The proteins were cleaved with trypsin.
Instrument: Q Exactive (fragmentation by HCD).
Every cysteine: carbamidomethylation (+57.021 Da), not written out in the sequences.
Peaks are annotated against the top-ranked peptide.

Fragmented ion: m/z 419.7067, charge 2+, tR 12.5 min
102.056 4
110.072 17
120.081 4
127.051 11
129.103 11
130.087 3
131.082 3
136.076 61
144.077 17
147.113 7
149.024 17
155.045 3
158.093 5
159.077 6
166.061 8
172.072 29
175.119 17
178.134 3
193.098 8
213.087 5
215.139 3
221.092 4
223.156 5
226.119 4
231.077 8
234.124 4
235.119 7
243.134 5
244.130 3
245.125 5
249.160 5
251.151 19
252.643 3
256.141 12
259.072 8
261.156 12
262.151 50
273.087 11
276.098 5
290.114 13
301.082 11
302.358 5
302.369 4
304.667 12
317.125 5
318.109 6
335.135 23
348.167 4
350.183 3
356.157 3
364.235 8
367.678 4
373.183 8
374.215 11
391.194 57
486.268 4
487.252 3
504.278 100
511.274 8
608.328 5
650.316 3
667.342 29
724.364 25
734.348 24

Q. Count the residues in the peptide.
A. Peptide length = 7 residues.

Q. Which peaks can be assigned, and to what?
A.
175.12: y1
262.15: y2
391.19: y3
504.28: y4
252.64: y4++
667.34: y5
724.36: y6
172.07: b2
335.14: b3
158.09: y1-NH3
245.13: y2-NH3
373.18: y3-H2O
486.27: y4-H2O
487.25: y4-NH3
244.13: y4-NH3++
650.32: y5-NH3
155.05: b2-NH3
317.13: b3-H2O
318.11: b3-NH3
144.08: a2
193.10: internal GY-CO
215.14: internal LE-CO
221.09: internal GY
243.13: internal LE
102.06: E immonium
136.08: Y immonium

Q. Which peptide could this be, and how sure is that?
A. NGYLESR
Probability correct: 0.99
Other possibilities: -

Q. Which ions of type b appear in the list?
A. b2 and b3.

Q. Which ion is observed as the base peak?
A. The annotation at m/z 504.278 is y4, which stands for the last 4 residues (LESR), charge 1+.